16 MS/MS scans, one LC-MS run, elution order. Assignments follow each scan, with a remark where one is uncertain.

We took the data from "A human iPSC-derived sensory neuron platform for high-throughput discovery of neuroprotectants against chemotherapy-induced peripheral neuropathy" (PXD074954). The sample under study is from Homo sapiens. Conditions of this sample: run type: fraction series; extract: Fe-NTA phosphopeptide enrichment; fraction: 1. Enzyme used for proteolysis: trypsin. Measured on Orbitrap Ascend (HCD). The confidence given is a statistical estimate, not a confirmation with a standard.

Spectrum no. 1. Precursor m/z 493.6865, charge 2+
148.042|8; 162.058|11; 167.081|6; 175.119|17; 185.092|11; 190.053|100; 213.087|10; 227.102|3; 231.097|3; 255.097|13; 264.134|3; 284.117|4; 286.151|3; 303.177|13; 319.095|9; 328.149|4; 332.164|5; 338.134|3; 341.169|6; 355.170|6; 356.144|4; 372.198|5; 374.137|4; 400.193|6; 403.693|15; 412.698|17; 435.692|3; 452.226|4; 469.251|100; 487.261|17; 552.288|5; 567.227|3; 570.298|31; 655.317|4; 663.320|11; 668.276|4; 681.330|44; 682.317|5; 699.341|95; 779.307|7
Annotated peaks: [(162.058, "a1"), (175.119, "y1"), (190.053, "b1"), (213.087, "int. ET-H2O"), (231.097, "int. ET"), (255.097, "b2-CH4SO"), (284.117, "y4++"), (286.151, "y2-NH3"), (303.177, "y2"), (319.095, "b2"), (328.149, "int. ETP"), (356.144, "b3-CH4SO"), (372.198, "y3-H3PO4"), (469.251, "y4-H3PO4"), (567.227, "y4"), (570.298, "y5-H3PO4"), (668.276, "y5"), (699.341, "y6-H3PO4"), (779.307, "y6-H2O")]
Hits:
#1 [Acetyl]-M[Oxidation]ETPS[Phospho]QR (0.95)
Precursor mass error: +0.8 ppm
Cleavages seen: 5 of 6
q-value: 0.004

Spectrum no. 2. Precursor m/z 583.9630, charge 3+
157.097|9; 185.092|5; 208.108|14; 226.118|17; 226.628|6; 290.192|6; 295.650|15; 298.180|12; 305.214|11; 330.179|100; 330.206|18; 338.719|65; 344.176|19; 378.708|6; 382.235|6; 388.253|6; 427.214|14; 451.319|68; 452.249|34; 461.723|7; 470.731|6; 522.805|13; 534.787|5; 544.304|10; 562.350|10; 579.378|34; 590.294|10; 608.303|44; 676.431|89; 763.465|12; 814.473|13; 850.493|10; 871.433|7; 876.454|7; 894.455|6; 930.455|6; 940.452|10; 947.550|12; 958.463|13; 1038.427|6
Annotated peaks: [(157.097, "int. PS-CO"), (185.092, "int. PS"), (226.118, "int. PQ"), (290.192, "y2++"), (305.214, "intact tag"), (330.206, "y3-NH3++"), (338.719, "y3++"), (382.235, "y4++"), (451.319, "y1"), (452.249, "b1"), (522.805, "y7++"), (562.350, "y2-NH3"), (579.378, "y2"), (608.303, "b3-H3PO4"), (676.431, "y3"), (763.465, "y4"), (850.493, "y5"), (947.550, "y6")]
Hits:
#1 [TMTpro]-M[Oxidation]SS[Phospho]PPSSPQK[TMTpro] (0.80)
#2 [TMTpro]-M[Oxidation]S[Phospho]SPPSSPQK[TMTpro] (0.15)
Localization is not certain.

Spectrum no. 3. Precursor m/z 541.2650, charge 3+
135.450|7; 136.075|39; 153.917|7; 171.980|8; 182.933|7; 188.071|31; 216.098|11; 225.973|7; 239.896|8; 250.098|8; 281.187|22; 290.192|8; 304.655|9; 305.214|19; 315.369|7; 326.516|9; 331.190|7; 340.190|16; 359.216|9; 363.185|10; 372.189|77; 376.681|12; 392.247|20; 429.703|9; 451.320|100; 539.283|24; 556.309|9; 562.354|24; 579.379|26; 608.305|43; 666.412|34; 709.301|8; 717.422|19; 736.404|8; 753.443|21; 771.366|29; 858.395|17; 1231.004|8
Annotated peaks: [(136.075, "imm(Y)"), (216.098, "int. SQ"), (290.192, "y2++"), (305.214, "intact tag"), (392.247, "b1"), (451.320, "y1"), (539.283, "b2"), (562.354, "y2-NH3"), (579.379, "y2"), (608.305, "b3-H3PO4"), (666.412, "y3"), (753.443, "y4"), (771.366, "b4-H3PO4"), (858.395, "b5-H3PO4")]
Hits:
#1 [TMTpro]-SM[Oxidation]S[Phospho]YSSQK[TMTpro] (0.99)
Precursor mass error: +1.0 ppm
Cleavages seen: 6 of 7
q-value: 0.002

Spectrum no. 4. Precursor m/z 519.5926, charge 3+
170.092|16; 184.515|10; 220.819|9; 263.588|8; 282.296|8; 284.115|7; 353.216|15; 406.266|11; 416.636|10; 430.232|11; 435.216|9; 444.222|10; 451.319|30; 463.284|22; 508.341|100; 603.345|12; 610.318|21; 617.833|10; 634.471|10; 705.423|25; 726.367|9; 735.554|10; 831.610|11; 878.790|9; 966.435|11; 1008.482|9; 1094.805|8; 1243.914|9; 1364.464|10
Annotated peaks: [(353.216, "y5-H3PO4++"), (406.266, "b1"), (451.319, "y1"), (463.284, "b2"), (508.341, "y2"), (603.345, "b4-CH4SO"), (610.318, "b3"), (705.423, "y5-H3PO4"), (1008.482, "b9-H3PO4")]
Hits:
#1 [TMTpro]-TGM[Oxidation]GSGS[Phospho]AGK[TMTpro] (0.75)
#2 [TMTpro]-TGM[Oxidation]GS[Phospho]GSAGK[TMTpro] (0.25)
Localization is not certain.

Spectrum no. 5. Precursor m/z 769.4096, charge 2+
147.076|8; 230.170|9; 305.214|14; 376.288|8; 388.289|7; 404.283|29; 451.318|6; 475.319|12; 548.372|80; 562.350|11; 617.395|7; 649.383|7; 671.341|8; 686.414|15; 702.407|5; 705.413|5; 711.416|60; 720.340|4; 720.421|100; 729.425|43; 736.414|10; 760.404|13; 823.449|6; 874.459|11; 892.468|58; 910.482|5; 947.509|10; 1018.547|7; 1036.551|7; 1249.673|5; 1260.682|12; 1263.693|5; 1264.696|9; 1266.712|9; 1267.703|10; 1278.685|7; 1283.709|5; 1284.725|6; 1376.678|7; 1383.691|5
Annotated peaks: [(305.214, "intact tag"), (376.288, "a1"), (404.283, "b1"), (451.318, "y1"), (475.319, "b2"), (548.372, "y2"), (562.350, "b3"), (617.395, "y3-H3PO4"), (649.383, "b4"), (720.421, "p-H3PO4++"), (736.414, "b5"), (760.404, "p-H2O++"), (823.449, "b6"), (892.468, "b7-H3PO4"), (1036.551, "y8-H3PO4")]
Hits:
#1 [TMTpro]-VASSSSS[Phospho]PK[TMTpro] (0.98)
Precursor mass error: +0.0 ppm
Cleavages seen: 8 of 8
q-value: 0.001

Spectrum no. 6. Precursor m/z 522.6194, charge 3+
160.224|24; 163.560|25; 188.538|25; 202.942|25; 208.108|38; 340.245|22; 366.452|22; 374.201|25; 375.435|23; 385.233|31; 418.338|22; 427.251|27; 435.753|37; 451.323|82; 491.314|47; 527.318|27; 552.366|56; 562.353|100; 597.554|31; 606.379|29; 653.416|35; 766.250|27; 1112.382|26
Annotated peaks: [(451.323, "y1"), (491.314, "b2"), (552.366, "y2"), (562.353, "b3"), (653.416, "y3")]
Hits:
#1 [TMTpro]-VSASS[Phospho]PTTK[TMTpro] (0.85)
#2 [TMTpro]-VSAS[Phospho]SPTTK[TMTpro] (0.10)
Localization is not certain.
Precursor mass error: +0.3 ppm
Cleavages seen: 5 of 8

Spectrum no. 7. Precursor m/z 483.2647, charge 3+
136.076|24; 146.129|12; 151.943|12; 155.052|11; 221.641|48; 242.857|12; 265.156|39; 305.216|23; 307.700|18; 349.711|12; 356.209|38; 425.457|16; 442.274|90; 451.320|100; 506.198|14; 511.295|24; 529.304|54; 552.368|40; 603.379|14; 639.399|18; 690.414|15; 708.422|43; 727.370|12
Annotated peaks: [(221.641, "b1++"), (265.156, "b2++"), (305.216, "intact tag"), (356.209, "b4-H3PO4++"), (442.274, "b1"), (451.320, "y1"), (511.295, "b2-H2O"), (529.304, "b2"), (552.368, "y2"), (639.399, "y3"), (708.422, "y4-H3PO4")]
Hits:
#1 [TMTpro]-HSLS[Phospho]STK[TMTpro] (0.98)
Precursor mass error: -0.4 ppm
Cleavages seen: 5 of 6
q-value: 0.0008

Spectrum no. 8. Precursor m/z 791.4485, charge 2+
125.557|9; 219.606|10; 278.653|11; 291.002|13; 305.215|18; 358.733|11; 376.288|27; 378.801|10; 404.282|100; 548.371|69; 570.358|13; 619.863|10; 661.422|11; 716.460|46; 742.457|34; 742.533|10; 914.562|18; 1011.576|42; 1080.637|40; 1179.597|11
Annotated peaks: [(305.215, "intact tag"), (358.733, "y4++"), (376.288, "a1"), (404.282, "b1"), (548.371, "y2"), (570.358, "b3-H3PO4"), (716.460, "y4"), (742.457, "p-H3PO4++"), (914.562, "y6"), (1080.637, "y8-H3PO4")]
Hits:
#1 [TMTpro]-VPS[Phospho]PTPAPK[TMTpro] (0.99)
Precursor mass error: +0.0 ppm
Cleavages seen: 4 of 8
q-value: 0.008

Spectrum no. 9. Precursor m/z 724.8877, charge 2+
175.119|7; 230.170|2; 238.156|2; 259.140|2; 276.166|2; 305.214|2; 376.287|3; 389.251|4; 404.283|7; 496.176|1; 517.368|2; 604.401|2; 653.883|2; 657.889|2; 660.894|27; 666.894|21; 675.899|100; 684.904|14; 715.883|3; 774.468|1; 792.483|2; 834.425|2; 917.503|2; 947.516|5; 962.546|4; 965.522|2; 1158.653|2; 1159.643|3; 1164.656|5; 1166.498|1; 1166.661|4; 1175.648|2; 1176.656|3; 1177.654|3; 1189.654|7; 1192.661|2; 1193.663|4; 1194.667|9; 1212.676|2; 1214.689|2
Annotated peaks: [(175.119, "y1"), (259.140, "y2-NH3"), (276.166, "y2"), (305.214, "intact tag"), (376.287, "a1"), (389.251, "y3"), (404.283, "b1"), (517.368, "b2"), (604.401, "b3"), (675.899, "p-H3PO4++"), (715.883, "p-H2O++"), (774.468, "b5-H2O"), (792.483, "b5"), (834.425, "y8-H3PO4"), (947.516, "y9-H3PO4"), (962.546, "b7-H3PO4")]
Hits:
#1 [TMTpro]-VLSTSS[Phospho]TLTR (0.35)
#2 [TMTpro]-VLSTSST[Phospho]LTR (0.35)
#3 [TMTpro]-VLSTS[Phospho]STLTR (0.15)
#4 [TMTpro]-VLST[Phospho]SSTLTR (0.05)
Localization is not certain.

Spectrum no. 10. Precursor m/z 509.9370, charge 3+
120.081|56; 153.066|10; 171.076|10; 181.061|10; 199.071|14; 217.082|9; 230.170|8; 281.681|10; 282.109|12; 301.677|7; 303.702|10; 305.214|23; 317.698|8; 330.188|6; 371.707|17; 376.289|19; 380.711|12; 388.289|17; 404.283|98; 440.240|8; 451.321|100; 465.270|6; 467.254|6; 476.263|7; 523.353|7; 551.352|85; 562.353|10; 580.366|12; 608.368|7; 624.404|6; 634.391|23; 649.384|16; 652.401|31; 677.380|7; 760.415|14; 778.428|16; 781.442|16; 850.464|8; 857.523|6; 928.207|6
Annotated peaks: [(120.081, "imm(F)"), (281.681, "y2-H2O++"), (305.214, "intact tag"), (376.289, "a1"), (404.283, "b1"), (440.240, "y5-H3PO4++"), (451.321, "y1"), (523.353, "a2"), (551.352, "b2"), (562.353, "y2-H2O"), (580.366, "y2"), (624.404, "a3"), (634.391, "b3-H2O"), (649.384, "y3-H3PO4"), (652.401, "b3"), (778.428, "y4-H3PO4"), (781.442, "b4"), (850.464, "b5-H3PO4")]
Hits:
#1 [TMTpro]-VFTES[Phospho]EK[TMTpro] (0.99)
Precursor mass error: +0.8 ppm
Cleavages seen: 6 of 6
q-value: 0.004

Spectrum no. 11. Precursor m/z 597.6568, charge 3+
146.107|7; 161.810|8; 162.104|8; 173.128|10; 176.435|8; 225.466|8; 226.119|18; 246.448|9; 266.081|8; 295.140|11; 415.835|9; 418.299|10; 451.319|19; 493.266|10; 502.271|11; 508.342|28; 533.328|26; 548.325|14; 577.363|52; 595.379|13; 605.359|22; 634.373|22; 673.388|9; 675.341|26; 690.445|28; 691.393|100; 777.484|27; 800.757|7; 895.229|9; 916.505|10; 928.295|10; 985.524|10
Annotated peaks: [(226.119, "int. PQ"), (418.299, "b1"), (451.319, "y1"), (508.342, "y2"), (533.328, "b2"), (577.363, "y3-H3PO4"), (634.373, "b3"), (673.388, "b4-H2O"), (675.341, "y3"), (690.445, "y4-H3PO4"), (691.393, "b4"), (777.484, "y5-H3PO4"), (916.505, "b6"), (985.524, "b7-H2O")]
Hits:
#1 [TMTpro]-LDTGPQSLS[Phospho]GK[TMTpro] (0.95)
Precursor mass error: +0.8 ppm
Cleavages seen: 8 of 10
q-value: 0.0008

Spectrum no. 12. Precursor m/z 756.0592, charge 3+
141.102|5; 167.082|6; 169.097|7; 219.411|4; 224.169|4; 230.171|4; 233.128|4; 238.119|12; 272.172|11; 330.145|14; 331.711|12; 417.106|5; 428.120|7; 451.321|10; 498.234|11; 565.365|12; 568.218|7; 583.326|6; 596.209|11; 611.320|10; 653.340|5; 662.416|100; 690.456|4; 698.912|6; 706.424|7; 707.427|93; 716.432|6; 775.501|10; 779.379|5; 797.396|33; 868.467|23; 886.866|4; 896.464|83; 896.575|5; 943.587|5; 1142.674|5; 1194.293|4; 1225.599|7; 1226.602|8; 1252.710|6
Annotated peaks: [(141.102, "int. PA-CO"), (169.097, "int. PA"), (331.711, "y3++"), (428.120, "int. PYS[Phospho]"), (451.321, "y1"), (565.365, "y2"), (596.209, "int. PYS[Phospho]PA"), (653.340, "b4"), (662.416, "y3"), (775.501, "y4"), (779.379, "b6-H2O"), (797.396, "b6"), (868.467, "a7"), (896.464, "b7"), (943.587, "y6"), (1225.599, "b10-H3PO4"), (1226.602, "b10-H3PO4 M+1")]
Hits:
#1 [TMTpro]-SSSSSGVPYS[Phospho]PAIPNK[TMTpro] (0.95)
Precursor mass error: +0.8 ppm
Cleavages seen: 8 of 15

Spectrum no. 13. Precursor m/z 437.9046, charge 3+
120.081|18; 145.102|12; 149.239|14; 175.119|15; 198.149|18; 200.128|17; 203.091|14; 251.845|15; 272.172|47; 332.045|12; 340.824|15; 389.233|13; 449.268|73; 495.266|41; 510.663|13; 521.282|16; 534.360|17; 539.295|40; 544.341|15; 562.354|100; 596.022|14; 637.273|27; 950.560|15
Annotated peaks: [(175.119, "y1"), (272.172, "y2"), (449.268, "b2"), (534.360, "a3"), (539.295, "y5-H3PO4"), (544.341, "b3-H2O"), (562.354, "b3"), (637.273, "y5")]
Hits:
#1 [TMTpro]-GSLLPTS[Phospho]PR (0.90)
#2 [TMTpro]-GSLLPT[Phospho]SPR (0.05)
Localization is not certain.
Precursor mass error: -0.0 ppm
Cleavages seen: 5 of 8

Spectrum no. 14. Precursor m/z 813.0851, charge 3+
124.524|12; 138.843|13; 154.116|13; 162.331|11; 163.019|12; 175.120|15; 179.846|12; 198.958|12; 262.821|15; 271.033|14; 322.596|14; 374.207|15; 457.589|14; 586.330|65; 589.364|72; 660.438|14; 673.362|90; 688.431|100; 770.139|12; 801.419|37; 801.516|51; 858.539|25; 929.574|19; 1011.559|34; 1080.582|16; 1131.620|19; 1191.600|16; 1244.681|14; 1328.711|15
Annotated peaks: [(175.120, "y1"), (586.330, "y5"), (589.364, "b3"), (660.438, "a4"), (673.362, "y6"), (688.431, "b4"), (801.419, "y7"), (801.516, "b5"), (858.539, "b6"), (929.574, "b7"), (1011.559, "y9"), (1080.582, "y10-H3PO4"), (1328.711, "b11-H3PO4")]
Hits:
#1 [TMTpro]-GLNVIGASDQS[Phospho]PLQSPSNLR (0.98)
Precursor mass error: +0.0 ppm
Cleavages seen: 10 of 19
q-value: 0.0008

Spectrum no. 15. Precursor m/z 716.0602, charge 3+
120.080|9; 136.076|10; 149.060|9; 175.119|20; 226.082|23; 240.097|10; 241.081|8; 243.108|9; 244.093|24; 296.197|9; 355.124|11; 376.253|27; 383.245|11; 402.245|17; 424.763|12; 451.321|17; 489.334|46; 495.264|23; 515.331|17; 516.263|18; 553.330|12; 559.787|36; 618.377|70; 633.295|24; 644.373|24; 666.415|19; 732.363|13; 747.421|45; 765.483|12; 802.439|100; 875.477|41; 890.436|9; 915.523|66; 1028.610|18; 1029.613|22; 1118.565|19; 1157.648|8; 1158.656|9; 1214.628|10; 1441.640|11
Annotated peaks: [(175.119, "y1"), (226.082, "int. NE-H2O"), (243.108, "int. QN"), (244.093, "int. NE"), (376.253, "b1"), (402.245, "y4"), (489.334, "b2"), (515.331, "y5"), (618.377, "b3"), (644.373, "y6"), (747.421, "b4"), (802.439, "y8"), (875.477, "b5"), (915.523, "y9"), (1028.610, "y10"), (1029.613, "y10 M+1"), (1118.565, "b7"), (1157.648, "y11"), (1158.656, "y11 M+1"), (1214.628, "b8-NH3")]
Hits:
#1 [TMTpro]-ALEEQNELLSAELGGLR (0.99)
Precursor mass error: -0.7 ppm
Cleavages seen: 13 of 16
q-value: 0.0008

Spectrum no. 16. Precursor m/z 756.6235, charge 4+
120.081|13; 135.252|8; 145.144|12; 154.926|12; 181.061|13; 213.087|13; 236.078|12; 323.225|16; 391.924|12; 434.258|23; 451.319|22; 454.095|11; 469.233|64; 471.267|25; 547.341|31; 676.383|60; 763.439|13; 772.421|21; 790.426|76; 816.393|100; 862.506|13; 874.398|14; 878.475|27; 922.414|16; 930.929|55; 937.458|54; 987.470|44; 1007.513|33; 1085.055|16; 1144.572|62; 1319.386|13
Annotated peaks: [(120.081, "imm(F)"), (213.087, "int. DP"), (434.258, "b1"), (547.341, "b2"), (676.383, "b3"), (763.439, "y6"), (772.421, "b4-H2O"), (790.426, "b4"), (816.393, "y13++"), (878.475, "y7"), (922.414, "y15-NH3++"), (930.929, "y15++"), (937.458, "b5"), (987.470, "y16++"), (1007.513, "y8"), (1144.572, "y9")]
Hits:
#1 [TMTpro]-EIENM[Oxidation]ILNDPDFQHEDLNFLTR (0.99)
Precursor mass error: -0.6 ppm
Cleavages seen: 12 of 21
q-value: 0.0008